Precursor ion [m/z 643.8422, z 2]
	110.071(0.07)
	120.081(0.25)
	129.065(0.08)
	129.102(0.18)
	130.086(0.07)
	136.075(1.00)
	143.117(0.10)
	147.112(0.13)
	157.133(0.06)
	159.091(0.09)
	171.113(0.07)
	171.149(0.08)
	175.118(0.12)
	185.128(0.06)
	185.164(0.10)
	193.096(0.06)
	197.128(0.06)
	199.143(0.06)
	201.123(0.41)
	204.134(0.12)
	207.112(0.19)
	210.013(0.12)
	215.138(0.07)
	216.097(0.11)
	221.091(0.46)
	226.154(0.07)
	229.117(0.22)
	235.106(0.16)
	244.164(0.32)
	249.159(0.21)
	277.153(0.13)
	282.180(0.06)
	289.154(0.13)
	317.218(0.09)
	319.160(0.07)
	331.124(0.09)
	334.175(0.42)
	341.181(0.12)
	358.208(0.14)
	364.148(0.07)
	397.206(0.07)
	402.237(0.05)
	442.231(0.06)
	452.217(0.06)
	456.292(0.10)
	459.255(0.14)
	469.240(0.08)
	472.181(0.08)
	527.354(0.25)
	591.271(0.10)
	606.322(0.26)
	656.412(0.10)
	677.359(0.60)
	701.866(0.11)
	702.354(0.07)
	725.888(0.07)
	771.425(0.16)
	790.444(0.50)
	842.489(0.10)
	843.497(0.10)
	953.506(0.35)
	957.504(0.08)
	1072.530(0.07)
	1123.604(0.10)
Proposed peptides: {"YGLYLAFTNPK": "secure, 99%"}
Formula: C63H91N13O16
Calculated monoisotopic mass: 1285.6707 Da
Error: -0.6 ppm
Explained intensity: 59%
Protein match: leucine--tRNA ligase (TGGT1_292080, S7UPR1)
Order not fixed by the main ion series: none
Peak annotations:
136.075 → imm(Y)
677.359 → y6
790.444 → y7
221.091 → b2
334.175 → b3
953.506 → y8
244.164 → y2
606.322 → y5
120.081 → imm(F)
249.159 → LY-CO internal
129.102 → y1-H2O
358.208 → y3
459.255 → y4
147.112 → y1
277.153 → LY internal
341.181 → y3-NH3
216.097 → TN internal
1123.604 → y10
143.117 → GL-CO internal
130.086 → y1-NH3
226.154 → y2-H2O
171.113 → GL internal
193.096 → a2
157.133 → LA-CO internal
442.231 → y4-NH3
185.128 → LA internal

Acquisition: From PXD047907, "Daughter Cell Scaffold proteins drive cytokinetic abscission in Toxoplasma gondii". Sample from Toxoplasma gondii GT1. Recorded for this sample: material: tachyzoites. Proteins were proteolysed with trypsin. The instrument was Q Exactive.